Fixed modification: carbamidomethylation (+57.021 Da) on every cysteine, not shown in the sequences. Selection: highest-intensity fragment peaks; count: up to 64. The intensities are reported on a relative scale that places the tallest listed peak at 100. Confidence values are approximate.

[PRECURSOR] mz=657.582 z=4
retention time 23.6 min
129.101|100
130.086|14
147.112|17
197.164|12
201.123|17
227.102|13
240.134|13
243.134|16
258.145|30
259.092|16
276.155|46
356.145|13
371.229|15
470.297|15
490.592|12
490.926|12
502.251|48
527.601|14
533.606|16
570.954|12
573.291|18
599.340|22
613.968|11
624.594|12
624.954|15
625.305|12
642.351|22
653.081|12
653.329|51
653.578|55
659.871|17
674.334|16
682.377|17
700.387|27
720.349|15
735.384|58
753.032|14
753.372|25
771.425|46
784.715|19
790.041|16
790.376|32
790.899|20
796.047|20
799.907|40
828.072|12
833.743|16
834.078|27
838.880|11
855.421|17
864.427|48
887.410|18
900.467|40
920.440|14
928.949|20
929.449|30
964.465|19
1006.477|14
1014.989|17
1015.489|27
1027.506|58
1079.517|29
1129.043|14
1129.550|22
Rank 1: KLEVETAEEEGEKKPQQTAPEEK, near certain
Modified residues: none | Formula: C111H183N29O44 | Calculated monoisotopic mass: 2626.2974 Da | Explained intensity: 84% | Bond coverage: 17 of 22 | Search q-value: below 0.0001 | Observed mass: 2626.299 Da
Peak labels:
129.101	y1-H2O
130.086	y1-NH3
147.112	y1
227.102	int(PE)
243.134	int(LE)
258.145	y2-H2O
259.092	int(EE)
276.155	y2
356.145	int(PEE)
371.229	b3
470.297	b4
490.592	y13(3+)
490.926	y13(3+) isotope
502.251	y4
533.606	y14(3+)
573.291	y5
599.340	b5
642.351	y11(2+)
653.081	parent-H2O(4+)
653.329	parent-NH3(4+)
653.578	parent-NH3(4+) isotope
674.334	y6
682.377	b6-H2O
700.387	b6
735.384	y13(2+)
753.032	y20(3+)
753.372	y20(3+) isotope
771.425	b7
784.715	b21(3+)
790.899	y14-H2O(2+)
796.047	y21(3+)
799.907	y14(2+)
833.743	y22(3+)
834.078	y22(3+) isotope
855.421	y15-H2O(2+)
864.427	y15(2+)
900.467	b8
920.440	y16-NH3(2+)
928.949	y16(2+)
929.449	y16(2+) isotope
964.465	y17(2+)
1006.477	y18-NH3(2+)
1014.989	y18(2+)
1015.489	y18(2+) isotope
1027.506	y9
1079.517	y19(2+)
1129.043	y20(2+)
1129.550	y20(2+) isotope

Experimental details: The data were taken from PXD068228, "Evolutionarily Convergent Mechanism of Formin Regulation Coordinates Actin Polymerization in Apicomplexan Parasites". The sample under study is from Toxoplasma gondii ME49. Recorded for this sample: strain: ME49; extract: in-gel tryptic digest. The protease used was trypsin. The experiment used Orbitrap Eclipse as its mass spectrometer.